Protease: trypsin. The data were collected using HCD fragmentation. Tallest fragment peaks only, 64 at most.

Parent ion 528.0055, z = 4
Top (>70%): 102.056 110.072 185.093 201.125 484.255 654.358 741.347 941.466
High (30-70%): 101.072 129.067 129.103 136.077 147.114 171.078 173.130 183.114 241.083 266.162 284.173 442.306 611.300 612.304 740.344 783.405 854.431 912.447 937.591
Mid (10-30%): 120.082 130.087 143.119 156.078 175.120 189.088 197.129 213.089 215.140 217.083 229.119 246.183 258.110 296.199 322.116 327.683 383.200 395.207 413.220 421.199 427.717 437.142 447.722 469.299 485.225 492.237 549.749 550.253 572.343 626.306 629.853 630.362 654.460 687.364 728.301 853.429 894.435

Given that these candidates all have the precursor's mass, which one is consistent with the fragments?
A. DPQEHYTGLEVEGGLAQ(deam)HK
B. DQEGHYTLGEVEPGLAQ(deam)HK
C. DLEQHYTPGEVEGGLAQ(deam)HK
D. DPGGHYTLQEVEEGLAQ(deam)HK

Option D. A count of matched b and y ions gives 7 for A, 6 for B, 7 for C and 13 for D.

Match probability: 99%
Fragment matches: immonium Q (101.072) | immonium E (102.056) | immonium H (110.072) | y_1-H2O (129.103) | y_1-NH3 (130.087) | immonium Y (136.077) | y_1 (147.114) | a_2 (185.093) | b_2 (213.089) | y_2-H2O (266.162) | y_2 (284.173) | y_6(2+) (327.683) | y_7-H2O(2+) (383.200) | y_3-H2O (395.207) | y_3 (413.220) | b_8(2+) (421.199) | y_8-H2O(2+) (447.722) | y_4 (484.255) | b_9(2+) (485.225) | b_10(2+) (549.749) | b_10(2+) M+1 (550.253) | y_11-NH3(2+) (626.306) | y_6 (654.358) | b_7 (728.301) | y_7 (783.405) | y_8-H2O (894.435) | y_8 (912.447)